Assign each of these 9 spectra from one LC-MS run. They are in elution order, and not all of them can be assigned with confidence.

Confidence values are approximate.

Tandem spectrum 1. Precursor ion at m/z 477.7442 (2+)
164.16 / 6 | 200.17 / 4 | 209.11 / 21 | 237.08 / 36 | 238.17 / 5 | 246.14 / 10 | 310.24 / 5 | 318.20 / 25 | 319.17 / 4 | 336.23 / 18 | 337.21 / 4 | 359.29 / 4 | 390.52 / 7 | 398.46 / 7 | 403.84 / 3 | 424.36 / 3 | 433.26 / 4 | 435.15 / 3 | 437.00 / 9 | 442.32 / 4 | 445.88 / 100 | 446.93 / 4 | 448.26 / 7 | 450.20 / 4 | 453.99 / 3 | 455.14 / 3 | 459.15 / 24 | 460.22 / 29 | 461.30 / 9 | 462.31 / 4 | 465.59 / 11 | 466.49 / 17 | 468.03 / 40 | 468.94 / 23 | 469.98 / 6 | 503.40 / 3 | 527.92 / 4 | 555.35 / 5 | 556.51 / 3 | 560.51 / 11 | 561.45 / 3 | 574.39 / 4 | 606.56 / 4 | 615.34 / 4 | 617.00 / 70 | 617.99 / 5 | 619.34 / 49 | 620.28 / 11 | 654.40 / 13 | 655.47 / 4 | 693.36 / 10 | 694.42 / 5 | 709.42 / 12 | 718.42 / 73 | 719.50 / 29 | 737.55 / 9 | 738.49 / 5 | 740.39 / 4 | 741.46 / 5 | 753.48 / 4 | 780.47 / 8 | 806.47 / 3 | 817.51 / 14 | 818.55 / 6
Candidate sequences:
  HVVPM(ox)EAR (prob. 90%)
Matched intensity: 38%
Peak labels:
246.14 y2 +AR
619.34 y5 +PM(ox)E
310.24 y5 2+
718.42 y6 +V
817.51 y7 +V
237.08 b2 +HV
336.23 b3 +V
433.26 b4 +P
709.42 b6 +M(ox)E
780.47 b7 +A
318.20 b3-H2O
209.11 a2
620.28 y5 13C
719.50 y6 13C
818.55 y7 13C

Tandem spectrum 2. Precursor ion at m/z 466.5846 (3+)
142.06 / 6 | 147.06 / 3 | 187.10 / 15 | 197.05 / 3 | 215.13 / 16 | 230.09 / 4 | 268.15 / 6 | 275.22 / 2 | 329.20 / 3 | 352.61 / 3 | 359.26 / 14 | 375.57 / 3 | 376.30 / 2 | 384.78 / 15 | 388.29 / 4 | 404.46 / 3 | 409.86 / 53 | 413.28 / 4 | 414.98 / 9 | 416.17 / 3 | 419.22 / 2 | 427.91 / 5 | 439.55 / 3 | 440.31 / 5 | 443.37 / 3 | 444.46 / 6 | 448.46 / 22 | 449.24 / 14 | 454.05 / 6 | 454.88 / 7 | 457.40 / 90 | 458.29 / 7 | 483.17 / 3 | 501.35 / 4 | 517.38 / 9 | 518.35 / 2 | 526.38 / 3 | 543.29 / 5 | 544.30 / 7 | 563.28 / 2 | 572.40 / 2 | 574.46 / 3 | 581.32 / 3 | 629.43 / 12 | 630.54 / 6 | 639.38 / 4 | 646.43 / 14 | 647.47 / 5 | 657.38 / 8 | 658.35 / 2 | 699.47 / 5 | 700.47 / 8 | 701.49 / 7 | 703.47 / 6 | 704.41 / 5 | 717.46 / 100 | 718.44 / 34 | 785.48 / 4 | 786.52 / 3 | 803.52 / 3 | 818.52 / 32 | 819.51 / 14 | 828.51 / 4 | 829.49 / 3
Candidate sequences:
  HINESITEQAKK (prob. 75%)
Peak labels:
147.06 y1 +K
275.22 y2 +K
517.38 y9 2+
574.46 y10 2+ +N
581.32 b5
563.28 b5-H2O

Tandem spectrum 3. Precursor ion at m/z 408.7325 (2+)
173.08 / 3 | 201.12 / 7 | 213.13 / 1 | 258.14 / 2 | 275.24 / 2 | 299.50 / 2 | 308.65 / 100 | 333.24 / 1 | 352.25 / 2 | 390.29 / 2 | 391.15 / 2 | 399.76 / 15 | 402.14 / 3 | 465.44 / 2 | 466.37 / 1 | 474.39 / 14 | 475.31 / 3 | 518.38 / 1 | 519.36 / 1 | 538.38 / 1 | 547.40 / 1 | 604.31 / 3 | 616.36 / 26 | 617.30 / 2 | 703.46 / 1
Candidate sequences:
  ISPSVTGR (prob. 85%)
Matched intensity: 79%
Peak labels:
333.24 y3 +TGR
616.36 y6 +PSV
308.65 y6 2+
352.25 y7 2+ +S
201.12 b2 +IS
173.08 a2
399.76 parent-H2O 2+
617.30 y6 13C

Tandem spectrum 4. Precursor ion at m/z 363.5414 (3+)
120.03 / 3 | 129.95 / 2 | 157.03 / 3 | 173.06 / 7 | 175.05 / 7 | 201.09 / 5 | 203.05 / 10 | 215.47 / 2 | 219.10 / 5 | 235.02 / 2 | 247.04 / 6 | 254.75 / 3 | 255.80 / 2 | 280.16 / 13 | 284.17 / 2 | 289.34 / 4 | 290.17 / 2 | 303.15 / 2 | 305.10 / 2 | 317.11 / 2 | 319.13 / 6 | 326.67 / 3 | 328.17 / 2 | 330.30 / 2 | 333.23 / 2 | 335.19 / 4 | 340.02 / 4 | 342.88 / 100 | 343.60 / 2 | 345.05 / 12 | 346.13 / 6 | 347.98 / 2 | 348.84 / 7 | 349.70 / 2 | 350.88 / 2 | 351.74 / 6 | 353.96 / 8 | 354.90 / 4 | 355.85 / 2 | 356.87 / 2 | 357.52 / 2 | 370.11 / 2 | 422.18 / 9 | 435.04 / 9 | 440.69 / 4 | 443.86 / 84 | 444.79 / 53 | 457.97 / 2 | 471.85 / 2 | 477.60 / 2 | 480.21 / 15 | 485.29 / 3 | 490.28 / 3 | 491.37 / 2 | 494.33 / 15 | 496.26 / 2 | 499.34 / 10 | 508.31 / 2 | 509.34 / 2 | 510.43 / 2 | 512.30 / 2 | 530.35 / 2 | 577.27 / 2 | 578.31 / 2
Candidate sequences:
  TTFSHLAALK (prob. 30%)
Peak labels:
443.86 y8 2+
494.33 y9 2+ +T
203.05 b2 +TT
435.04 y8-H2O 2+
120.03 imm(F)

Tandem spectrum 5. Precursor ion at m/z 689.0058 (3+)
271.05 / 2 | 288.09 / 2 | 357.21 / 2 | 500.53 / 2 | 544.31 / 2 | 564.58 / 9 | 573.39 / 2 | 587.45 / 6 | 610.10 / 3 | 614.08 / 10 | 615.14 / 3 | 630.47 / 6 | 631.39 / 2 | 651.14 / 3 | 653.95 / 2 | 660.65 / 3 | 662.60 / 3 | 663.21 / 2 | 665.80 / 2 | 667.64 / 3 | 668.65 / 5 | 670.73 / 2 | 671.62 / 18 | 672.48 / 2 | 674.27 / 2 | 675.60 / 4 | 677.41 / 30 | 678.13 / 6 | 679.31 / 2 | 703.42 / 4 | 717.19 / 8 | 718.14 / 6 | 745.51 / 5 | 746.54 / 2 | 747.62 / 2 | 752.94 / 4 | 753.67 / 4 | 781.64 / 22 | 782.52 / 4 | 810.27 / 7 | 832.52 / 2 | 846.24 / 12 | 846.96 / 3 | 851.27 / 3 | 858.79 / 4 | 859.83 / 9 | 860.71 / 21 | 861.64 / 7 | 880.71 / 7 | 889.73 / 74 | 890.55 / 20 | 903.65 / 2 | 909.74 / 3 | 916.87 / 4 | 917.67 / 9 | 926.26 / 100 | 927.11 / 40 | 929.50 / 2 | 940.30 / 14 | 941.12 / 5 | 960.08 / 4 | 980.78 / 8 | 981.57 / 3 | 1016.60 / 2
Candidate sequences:
  WTSEGYDVGAVRDNINIR (prob. 98%)
Matched intensity: 29%
Peak labels:
614.08 y11 2+
671.62 y12 2+ +D
752.94 y13 2+ +Y
781.64 y14 2+ +G
846.24 y15 2+ +E
940.30 y17 2+ +TS
832.52 b15 2+
564.58 y10 2+ or y15 3+
889.73 y16 2+ or b16 2+

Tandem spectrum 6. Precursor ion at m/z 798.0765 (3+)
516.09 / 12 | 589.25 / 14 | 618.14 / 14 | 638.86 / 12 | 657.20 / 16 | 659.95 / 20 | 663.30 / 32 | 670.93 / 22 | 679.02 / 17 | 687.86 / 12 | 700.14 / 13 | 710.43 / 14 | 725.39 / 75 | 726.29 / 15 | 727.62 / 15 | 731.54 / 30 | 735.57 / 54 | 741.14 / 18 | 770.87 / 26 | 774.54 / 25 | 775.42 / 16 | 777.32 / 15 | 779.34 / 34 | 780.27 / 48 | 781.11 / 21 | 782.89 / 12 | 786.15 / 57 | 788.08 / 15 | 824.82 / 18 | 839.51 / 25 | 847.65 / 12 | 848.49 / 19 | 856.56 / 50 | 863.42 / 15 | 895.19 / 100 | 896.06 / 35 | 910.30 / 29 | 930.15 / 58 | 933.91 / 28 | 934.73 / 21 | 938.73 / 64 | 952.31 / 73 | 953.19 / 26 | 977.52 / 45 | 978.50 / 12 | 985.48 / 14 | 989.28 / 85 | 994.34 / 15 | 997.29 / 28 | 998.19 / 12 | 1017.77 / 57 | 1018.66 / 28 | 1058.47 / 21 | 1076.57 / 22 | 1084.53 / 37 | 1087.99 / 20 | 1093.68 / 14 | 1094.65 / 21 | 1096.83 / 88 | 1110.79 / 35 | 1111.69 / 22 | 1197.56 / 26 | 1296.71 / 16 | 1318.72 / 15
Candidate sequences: unassigned

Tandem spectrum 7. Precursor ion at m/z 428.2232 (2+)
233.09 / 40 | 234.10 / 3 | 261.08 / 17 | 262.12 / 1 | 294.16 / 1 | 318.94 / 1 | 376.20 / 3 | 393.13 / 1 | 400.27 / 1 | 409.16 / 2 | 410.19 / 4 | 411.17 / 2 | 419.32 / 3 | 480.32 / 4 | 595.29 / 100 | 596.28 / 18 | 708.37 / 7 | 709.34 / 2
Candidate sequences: unknown

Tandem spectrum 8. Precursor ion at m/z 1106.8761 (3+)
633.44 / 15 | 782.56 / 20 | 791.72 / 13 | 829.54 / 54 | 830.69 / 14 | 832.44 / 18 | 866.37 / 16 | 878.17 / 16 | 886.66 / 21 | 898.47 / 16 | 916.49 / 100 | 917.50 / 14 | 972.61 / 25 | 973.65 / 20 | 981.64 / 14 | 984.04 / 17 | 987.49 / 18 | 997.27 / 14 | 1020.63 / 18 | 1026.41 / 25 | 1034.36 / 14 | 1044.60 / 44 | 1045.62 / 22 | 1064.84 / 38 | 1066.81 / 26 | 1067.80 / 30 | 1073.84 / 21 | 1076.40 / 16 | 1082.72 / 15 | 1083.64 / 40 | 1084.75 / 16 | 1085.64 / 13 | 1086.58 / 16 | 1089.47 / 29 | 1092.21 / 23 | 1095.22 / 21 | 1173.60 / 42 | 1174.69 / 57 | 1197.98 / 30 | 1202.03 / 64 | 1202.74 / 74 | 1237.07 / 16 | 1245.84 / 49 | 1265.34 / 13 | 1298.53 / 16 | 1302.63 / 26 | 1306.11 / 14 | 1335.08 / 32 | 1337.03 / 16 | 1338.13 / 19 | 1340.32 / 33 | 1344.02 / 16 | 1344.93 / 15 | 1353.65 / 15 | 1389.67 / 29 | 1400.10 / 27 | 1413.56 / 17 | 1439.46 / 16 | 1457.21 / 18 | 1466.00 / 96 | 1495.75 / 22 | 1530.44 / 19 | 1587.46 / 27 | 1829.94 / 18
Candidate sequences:
  LGIDSM(ox)PEIEPPSISVISTYEGASPEDVEIK (prob. 90%)
Matched intensity: 44%
Peak labels:
829.54 y7
916.49 y8 +S
987.49 y9 +A
1044.60 y10 +G
1173.60 y11 +E
1344.02 y25 2+
633.44 b6
972.61 b9 +PEI
1495.75 b14
1073.84 b20 2+
1202.03 b23 2+ +EGA
1245.84 b24 2+ +S
1466.00 b28 2+
1530.44 b29 2+ +E
1083.64 b10-H2O
832.44 b16-H2O 2+
1064.84 b20-H2O 2+
830.69 y7 13C
917.50 y8 13C
1045.62 y10 13C
1084.75 b10-H2O 13C

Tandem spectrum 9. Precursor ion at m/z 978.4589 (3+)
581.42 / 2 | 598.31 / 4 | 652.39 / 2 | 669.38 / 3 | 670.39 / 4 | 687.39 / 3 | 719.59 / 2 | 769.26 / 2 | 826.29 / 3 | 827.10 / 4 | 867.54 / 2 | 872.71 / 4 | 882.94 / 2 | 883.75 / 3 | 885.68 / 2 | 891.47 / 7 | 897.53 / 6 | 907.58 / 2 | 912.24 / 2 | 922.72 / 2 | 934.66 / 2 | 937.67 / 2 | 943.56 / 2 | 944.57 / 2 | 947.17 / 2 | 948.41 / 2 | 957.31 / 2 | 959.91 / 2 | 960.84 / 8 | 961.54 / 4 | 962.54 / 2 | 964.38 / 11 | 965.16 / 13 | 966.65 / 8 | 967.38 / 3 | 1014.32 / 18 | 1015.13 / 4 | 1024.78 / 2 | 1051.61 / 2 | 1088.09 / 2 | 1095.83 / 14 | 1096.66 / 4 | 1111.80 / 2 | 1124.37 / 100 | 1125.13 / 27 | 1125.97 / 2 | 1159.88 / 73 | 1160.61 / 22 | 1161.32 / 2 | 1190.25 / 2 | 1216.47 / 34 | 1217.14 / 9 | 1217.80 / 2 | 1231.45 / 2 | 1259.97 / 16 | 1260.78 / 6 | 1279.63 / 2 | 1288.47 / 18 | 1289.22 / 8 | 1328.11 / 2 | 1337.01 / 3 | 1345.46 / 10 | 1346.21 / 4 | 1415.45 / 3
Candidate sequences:
  DENGSLAGYVYIDVADRDIGSYVNEAK (prob. 90%)
Matched intensity: 59%
Peak labels:
867.54 y8
719.59 y13 2+
882.94 y16 2+ +IDV
964.38 y17 2+ +Y
1014.32 y18 2+ +V
1095.83 y19 2+ +Y
1124.37 y20 2+ +G
1159.88 y21 2+ +A
1216.47 y22 2+ +L
1259.97 y23 2+ +S
1288.47 y24 2+ +G
1345.46 y25 2+ +N
687.39 b7
598.31 b6-H2O

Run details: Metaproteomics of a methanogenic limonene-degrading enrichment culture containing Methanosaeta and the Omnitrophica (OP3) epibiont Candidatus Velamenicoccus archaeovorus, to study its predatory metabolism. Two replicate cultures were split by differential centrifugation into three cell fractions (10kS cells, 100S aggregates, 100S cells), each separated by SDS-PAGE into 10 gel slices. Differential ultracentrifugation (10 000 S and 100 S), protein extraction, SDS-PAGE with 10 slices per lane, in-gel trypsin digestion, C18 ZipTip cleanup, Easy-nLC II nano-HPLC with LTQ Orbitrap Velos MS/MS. Sample conditions: run type: fraction series; organism: Methanosaeta and Candidatus Velamenicoccus archaeovorus (enrichment culture); material: cells; medium: methanogenic medium with limonene as carbon source; extract: 10 000 S pellet (10kS cells); fraction: gel slice 02. The digesting enzyme was trypsin. Fragmentation by CID; spectra measured on LTQ Orbitrap Velos. MS2 resolution: low (0.5 m/z tolerance).